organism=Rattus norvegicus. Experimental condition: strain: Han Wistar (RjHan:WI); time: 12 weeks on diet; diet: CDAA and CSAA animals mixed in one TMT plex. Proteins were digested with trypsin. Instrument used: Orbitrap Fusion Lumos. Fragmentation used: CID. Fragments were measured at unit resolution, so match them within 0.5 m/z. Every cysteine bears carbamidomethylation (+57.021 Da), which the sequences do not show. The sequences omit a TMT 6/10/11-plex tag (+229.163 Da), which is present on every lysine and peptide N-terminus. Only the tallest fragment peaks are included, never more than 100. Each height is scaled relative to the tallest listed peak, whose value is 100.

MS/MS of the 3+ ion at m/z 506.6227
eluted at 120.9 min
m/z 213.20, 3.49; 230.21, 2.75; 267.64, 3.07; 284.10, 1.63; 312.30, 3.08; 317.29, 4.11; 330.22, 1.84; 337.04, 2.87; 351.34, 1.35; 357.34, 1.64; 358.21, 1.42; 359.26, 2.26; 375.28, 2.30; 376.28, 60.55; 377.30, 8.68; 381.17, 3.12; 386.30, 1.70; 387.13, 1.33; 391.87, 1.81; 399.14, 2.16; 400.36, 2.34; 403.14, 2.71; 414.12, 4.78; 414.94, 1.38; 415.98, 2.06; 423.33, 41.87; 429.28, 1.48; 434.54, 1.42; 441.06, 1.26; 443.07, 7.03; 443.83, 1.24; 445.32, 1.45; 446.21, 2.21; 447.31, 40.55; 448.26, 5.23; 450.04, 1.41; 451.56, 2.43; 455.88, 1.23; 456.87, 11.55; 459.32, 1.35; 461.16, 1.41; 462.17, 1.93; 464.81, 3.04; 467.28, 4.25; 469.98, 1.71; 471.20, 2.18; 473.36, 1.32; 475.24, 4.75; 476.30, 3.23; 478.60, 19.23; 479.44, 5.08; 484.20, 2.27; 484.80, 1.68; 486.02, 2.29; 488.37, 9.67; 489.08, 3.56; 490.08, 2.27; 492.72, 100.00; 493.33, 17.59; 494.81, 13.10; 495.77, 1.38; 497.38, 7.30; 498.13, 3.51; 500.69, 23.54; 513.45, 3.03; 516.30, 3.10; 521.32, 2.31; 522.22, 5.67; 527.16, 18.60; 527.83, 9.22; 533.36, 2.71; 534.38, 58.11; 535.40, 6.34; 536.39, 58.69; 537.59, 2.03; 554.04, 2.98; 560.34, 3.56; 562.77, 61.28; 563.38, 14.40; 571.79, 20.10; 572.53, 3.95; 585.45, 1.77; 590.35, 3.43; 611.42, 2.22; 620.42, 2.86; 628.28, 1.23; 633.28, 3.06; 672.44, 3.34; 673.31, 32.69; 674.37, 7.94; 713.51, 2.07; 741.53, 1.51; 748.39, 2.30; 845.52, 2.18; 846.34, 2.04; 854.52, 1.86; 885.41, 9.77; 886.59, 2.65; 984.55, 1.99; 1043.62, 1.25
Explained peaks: {"y1-17": 359.26, "y1": 376.28, "y1 M+1": 377.30, "y6^2": 423.33, "b2": 446.21, "y2": 447.31, "y2 M+1": 448.26, "b7^2": 492.72, "precursor-18^3": 500.69, "y3-18": 516.30, "y3": 534.38, "y3 M+1": 535.40, "b8^2": 536.39, "b3": 560.34, "b9-18^2": 562.77, "b9^2": 571.79, "b4": 673.31, "b4 M+1": 674.37, "y5": 748.39, "y6": 845.52, "b6": 885.41, "b6 M+1": 886.59, "b7": 984.55}
Proposed peptide: DTNLPDVSAK
ID confidence: 0.99
Could also be: n/a
Modifications: only the fixed ones
Error: -2.6 ppm
Bonds covered: 8 of 9
Protein: Ketohexokinase (Khk, Q02974)
Position in protein: 114-123
Taxon: Rattus norvegicus
Precursor neutral mass: 1516.846 Da
Residues whose order the peaks leave open: D1-T2